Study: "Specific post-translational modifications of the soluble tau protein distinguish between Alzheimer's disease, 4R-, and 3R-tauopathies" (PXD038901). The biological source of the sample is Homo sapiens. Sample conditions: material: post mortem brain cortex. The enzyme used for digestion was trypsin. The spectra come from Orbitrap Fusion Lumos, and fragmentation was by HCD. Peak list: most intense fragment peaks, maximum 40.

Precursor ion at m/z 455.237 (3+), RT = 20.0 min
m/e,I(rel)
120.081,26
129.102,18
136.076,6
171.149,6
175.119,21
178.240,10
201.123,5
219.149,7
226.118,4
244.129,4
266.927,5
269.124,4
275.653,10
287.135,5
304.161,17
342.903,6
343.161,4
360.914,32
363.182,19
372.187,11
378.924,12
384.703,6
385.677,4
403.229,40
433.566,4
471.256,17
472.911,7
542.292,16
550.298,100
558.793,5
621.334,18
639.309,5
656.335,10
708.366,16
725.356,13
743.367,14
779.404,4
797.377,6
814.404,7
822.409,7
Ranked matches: {"KDQVANSAFVER": "99%"}
Elemental formula: C58H94N18O20
Theoretical neutral mass: 1362.6892 Da
Matched intensity: 74%
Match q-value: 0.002
From protein: Heat shock protein HSP 90-alpha (HSP90AA1, P07900)
Taxon: Homo sapiens
Precursor neutral mass: 1362.689 Da
Peak annotations:
immonium F 120.081
y1 175.119
b2-H2O 226.118
b2 244.129
y4++ 275.653
y2-NH3 287.135
y2 304.161
internal-DQV 343.161
b7-H2O++ 363.182
b3 372.187
y3 403.229
b4 471.256
b5 542.292
y4 550.298
y5 621.334
b6-NH3 639.309
b6 656.335
y6 708.366
b7-H2O 725.356
b7 743.367
b8-NH3 797.377
b8 814.404
y7 822.409